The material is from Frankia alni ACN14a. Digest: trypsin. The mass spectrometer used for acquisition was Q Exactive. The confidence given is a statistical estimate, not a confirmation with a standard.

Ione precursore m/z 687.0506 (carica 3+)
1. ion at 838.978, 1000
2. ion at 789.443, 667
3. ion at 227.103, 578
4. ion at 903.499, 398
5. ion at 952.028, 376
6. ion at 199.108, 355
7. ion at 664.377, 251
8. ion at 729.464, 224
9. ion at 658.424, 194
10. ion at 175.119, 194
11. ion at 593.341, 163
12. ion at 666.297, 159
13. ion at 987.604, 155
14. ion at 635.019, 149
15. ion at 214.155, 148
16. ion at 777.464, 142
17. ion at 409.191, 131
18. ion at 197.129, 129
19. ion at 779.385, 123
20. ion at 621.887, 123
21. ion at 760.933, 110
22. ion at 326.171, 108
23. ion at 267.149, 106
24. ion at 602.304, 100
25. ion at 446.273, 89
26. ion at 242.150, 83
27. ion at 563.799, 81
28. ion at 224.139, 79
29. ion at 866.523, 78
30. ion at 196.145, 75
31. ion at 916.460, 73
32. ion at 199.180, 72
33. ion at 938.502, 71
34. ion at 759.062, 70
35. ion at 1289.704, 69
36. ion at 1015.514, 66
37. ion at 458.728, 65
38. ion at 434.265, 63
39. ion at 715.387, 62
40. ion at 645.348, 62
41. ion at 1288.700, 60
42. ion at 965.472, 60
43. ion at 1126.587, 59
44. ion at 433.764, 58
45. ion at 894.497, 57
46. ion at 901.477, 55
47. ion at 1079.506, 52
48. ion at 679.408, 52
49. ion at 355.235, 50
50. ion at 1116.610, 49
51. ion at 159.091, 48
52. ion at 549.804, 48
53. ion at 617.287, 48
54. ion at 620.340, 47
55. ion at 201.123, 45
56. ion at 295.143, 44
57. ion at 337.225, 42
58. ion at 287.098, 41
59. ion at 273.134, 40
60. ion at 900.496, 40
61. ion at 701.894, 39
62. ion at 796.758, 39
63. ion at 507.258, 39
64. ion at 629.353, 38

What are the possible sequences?
1) GVPEVGYDRVPLLAFASLR (firm)

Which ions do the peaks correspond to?
ion	m/z
y1 +R	175.119
y4 +ASL	446.273
y5 +F	593.341
y6 +A	664.377
y7 +L	777.464
y9 +PL	987.604
y11^2 +RV	621.887
y12^2 +D	679.408
y13^2 +Y	760.933
y14^2 +G	789.443
y15^2 +V	838.978
y16^2 +E	903.499
y17^2 +P	952.028
y17^3	635.019
y16-18^2	894.497
internal VP	197.129
internal PE-28	199.108
internal SL	201.123
internal PE	227.103
internal VPE	326.171